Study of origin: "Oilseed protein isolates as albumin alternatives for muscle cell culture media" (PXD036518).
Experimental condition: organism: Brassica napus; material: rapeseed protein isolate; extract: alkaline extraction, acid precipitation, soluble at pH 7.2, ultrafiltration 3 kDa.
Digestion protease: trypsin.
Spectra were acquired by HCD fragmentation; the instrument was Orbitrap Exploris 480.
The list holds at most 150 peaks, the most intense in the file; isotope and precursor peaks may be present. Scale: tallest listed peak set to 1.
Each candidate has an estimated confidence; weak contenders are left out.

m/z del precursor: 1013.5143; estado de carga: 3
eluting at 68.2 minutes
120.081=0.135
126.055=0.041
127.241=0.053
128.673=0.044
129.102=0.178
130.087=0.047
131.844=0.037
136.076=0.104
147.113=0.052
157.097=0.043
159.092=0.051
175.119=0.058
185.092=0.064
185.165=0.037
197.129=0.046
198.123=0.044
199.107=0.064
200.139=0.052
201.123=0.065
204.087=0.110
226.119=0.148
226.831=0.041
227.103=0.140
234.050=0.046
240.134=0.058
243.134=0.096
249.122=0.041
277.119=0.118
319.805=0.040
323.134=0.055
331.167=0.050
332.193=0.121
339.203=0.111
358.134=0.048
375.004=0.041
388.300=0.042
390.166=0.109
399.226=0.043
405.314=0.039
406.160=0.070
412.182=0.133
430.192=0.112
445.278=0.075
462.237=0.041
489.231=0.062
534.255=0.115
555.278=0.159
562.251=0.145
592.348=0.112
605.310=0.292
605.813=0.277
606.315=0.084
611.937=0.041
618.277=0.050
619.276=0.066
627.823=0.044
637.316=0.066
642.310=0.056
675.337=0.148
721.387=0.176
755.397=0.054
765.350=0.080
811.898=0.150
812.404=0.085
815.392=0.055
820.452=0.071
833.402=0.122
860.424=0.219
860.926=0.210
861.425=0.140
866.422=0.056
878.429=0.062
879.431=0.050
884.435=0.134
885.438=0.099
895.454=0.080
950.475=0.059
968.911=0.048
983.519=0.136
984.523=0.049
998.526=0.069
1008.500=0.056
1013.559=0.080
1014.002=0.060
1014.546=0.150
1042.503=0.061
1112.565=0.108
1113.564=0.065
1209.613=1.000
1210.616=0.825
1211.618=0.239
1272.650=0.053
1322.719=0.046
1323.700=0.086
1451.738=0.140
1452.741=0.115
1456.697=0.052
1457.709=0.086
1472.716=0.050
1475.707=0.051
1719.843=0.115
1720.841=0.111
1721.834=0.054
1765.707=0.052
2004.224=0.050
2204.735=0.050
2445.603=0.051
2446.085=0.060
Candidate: FEEGVIGTPQLTDSIEIPEYVEFLGQK
Confidence: 0.99
Mass error: +1.3 ppm
Matched intensity: 61%
Cleavages seen: 16 of 26
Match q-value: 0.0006
Order not fixed by the main ion series: F1-E2, G4-V5, G7-T8, P9-T12, D13-I15, E16-I17, G25-Q26
Assigned peaks: 147.113 y(1) | 332.193 y(3) | 445.278 y(4) | 592.348 y(5) | 721.387 y(6) | 820.452 y(7) | 983.519 y(8) | 1112.565 y(9) | 1209.613 y(10) | 605.310 y(10)^2 | 1451.738 y(12) | 277.119 b(2) | 406.160 b(3) | 562.251 b(5) | 675.337 b(6) | 833.402 b(8) | 1272.650 b(12) | 129.102 y(1)-H2O | 130.087 y(1)-NH3 | 815.392 b(8)-H2O | 1456.697 b(14)-H2O | 249.122 a(2) | 534.255 a(5) | 157.097 int GV | 198.123 int PQ-CO | 199.107 int TP | 201.123 int SI | 226.119 int PQ | 227.103 int PE | 243.134 int IE | 339.203 int PQL | 390.166 int PEY | 399.226 int EGVI | 489.231 int PEYV | 555.278 int PQLTD | 618.277 int PEYVE | 642.310 int PQLTDS | 765.350 int PEYVEF | 120.081 imm F | 136.076 imm Y | 605.813 y(10)^2 iso1 | 606.315 y(10)^2 iso2 | 984.523 y(8) iso1 | 1113.564 y(9) iso1 | 1210.616 y(10) iso1 | 1211.618 y(10) iso2 | 1452.741 y(12) iso1 | 1457.709 b(14)-H2O iso1